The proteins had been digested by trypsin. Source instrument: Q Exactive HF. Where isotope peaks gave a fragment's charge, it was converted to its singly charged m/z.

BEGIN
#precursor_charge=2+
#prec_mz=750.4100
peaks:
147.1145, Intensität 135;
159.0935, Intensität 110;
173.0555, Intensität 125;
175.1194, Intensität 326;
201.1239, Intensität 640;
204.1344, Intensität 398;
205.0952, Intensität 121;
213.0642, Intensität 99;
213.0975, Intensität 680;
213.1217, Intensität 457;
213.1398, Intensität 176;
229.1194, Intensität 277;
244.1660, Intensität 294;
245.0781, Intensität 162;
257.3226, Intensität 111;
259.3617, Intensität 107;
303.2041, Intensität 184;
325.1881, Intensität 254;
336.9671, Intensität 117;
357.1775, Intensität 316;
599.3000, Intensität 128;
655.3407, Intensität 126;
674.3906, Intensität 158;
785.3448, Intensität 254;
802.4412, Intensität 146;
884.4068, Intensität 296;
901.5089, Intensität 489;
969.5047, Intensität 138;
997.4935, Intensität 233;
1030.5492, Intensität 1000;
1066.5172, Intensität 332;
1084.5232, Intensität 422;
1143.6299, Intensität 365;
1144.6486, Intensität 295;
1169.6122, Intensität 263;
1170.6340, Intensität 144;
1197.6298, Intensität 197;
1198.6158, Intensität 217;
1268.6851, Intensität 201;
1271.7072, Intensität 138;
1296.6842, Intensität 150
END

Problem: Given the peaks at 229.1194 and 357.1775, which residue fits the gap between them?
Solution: Here the gap is 128.0581, a match for glutamine (Q) with its residue mass of 128.0586.

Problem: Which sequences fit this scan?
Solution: DLQIEVQEELKR (confidence 99%)

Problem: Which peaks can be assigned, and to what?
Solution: 175.1194: y1; 674.3906: y5; 802.4412: y6; 901.5089: y7; 1030.5492: y8; 1143.6299: y9; 1271.7072: y10; 229.1194: b2; 357.1775: b3; 599.3000: b5; 1084.5232: b9; 1066.5172: b9-H2O; 201.1239: a2